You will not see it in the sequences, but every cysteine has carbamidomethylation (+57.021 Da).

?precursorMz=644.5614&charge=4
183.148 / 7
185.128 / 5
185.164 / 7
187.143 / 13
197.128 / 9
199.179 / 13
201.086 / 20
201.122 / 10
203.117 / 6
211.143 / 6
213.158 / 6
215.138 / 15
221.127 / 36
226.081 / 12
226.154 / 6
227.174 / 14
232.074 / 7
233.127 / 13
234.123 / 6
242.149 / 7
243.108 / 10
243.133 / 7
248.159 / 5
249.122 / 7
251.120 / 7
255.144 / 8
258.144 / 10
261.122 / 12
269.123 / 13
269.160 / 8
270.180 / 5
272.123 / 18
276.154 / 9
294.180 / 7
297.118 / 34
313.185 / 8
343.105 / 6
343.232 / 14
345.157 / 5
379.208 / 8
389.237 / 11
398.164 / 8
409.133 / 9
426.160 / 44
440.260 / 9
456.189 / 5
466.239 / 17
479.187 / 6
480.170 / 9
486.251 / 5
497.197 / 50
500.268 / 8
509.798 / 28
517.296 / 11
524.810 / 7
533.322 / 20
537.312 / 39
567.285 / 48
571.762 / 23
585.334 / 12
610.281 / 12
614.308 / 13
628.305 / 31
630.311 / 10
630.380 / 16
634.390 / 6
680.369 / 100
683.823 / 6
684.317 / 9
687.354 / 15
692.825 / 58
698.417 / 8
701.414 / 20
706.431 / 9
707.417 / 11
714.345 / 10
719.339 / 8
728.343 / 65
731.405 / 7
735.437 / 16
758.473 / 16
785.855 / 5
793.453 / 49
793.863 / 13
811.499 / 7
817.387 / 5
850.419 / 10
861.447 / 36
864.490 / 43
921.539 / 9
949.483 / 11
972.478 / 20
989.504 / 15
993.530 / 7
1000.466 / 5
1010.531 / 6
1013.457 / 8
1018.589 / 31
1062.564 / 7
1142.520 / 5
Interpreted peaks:
276.154  y2
389.237  y3
517.296  y4
630.380  y5
701.414  y6
861.447  y7
989.504  y8
226.154  b2
1142.520  b10
571.762  b10^2
628.305  b11^2
692.825  b12^2
728.343  b13^2
793.863  b14^2
258.144  y2-18
500.268  y4-17
972.478  y8-17
486.251  y8-18^2
683.823  b12-18^2
684.317  b12-17^2
719.339  b13-18^2
313.185  int(ALQ)
345.157  int(CAL)
Best hit: KPERDEWGSGLEAMQCALQLEK [0.99]
Calculated monoisotopic mass: 2574.2207 Da
Intensity explained: 26%
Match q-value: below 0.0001
Species: Sparus aurata
Order not shown by the fragments: K1-P2, E3-G10, E21-K22

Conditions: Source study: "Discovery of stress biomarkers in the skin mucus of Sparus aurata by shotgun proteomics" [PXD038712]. Sample species: Sparus aurata. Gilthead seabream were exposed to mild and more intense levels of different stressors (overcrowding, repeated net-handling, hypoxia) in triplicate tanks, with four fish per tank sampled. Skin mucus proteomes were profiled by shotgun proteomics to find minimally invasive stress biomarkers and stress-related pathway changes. Recorded for this sample: material: skin mucus; treatment: hypoxia. Peptides were generated by digestion with trypsin. The mass spectrometer was Q Exactive.